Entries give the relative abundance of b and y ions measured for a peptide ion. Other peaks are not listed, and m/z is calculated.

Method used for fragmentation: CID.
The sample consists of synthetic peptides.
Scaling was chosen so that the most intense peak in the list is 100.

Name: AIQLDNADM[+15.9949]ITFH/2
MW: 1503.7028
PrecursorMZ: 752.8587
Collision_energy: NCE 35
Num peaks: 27
303.145 10 y2+
313.187 36 b3+
390.173 1 y6++
404.193 46 y3+
425.692 1 y7++
426.271 14 b4+
482.713 2 y8++
517.277 25 y4+
540.227 2 y9++
541.298 16 b5+
596.769 3 y10++
655.341 9 b6+
660.798 67 y11++
664.312 20 y5+
717.340 2 y12++
726.378 14 b7+
779.339 63 y6+
841.405 8 b8+
850.376 41 y7+
964.419 65 y8+
988.440 13 b9+
1079.446 100 y9+
1101.525 37 b10+
1192.530 74 y10+
1202.572 11 b11+
1320.589 7 y11+
1349.641 5 b12+

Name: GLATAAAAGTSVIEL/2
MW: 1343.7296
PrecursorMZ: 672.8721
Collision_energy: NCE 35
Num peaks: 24
242.150 8 b3+
261.145 16 y2+
343.198 7 b4+
374.229 13 y3+
414.235 9 b5+
473.297 7 y4+
485.272 29 b6+
556.309 48 b7+
560.329 27 y5+
627.346 100 b8+
661.377 5 y6+
684.367 9 b9+
718.398 32 y7+
785.415 27 b10+
789.435 49 y8+
860.472 40 y9+
872.447 8 b11+
931.509 13 y10+
971.516 15 b12+
1002.547 14 y11+
1084.600 64 b13+
1103.594 17 y12+
1174.631 1 y13+
1213.642 18 b14+

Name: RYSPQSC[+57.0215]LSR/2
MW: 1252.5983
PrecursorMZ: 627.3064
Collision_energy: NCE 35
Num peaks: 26
175.119 1 y1+
262.151 7 y2+
316.661 10 b5++
320.172 14 b2+
360.177 7 b6++
375.235 8 y3+
375.682 8 y6++
407.204 34 b3+
424.208 9 y7++
440.193 2 b7++
467.724 2 y8++
496.735 4 b8++
504.257 5 b4+
535.266 10 y4+
540.251 8 b9++
549.256 1 y9++
622.298 13 y5+
632.315 23 b5+
719.347 26 b6+
750.356 6 y6+
847.409 74 y7+
879.378 40 b7+
934.441 76 y8+
992.462 44 b8+
1079.494 54 b9+
1097.504 100 y9+

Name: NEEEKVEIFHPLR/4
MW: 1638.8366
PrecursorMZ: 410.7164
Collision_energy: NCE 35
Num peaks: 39
175.119 2 y1+
193.132 8 y3++
244.093 13 b2+
261.494 4 y6+++
261.661 4 y4++
288.203 3 y2+
304.508 3 y7+++
315.640 3 b5++
335.195 9 y5++
337.531 16 y8+++
365.174 5 b6++
373.135 6 b3+
380.229 15 y9+++
385.256 20 y3+
391.737 78 y6++
419.203 3 b10+++
423.243 34 y10+++
429.696 2 b7++
451.554 1 b11+++
456.259 31 y7++
466.258 100 y11+++
486.238 7 b8++
489.249 2 b12+++
502.178 10 b4+
505.793 13 y8++
509.272 35 y12+++
522.315 19 y4+
559.772 14 b9++
569.840 1 y9++
628.301 4 b10++
630.273 2 b5+
634.362 2 y10++
669.383 1 y5+
676.828 1 b11++
729.341 1 b6+
733.370 1 b12++
911.510 1 y7+
971.468 1 b8+
1118.536 1 b9+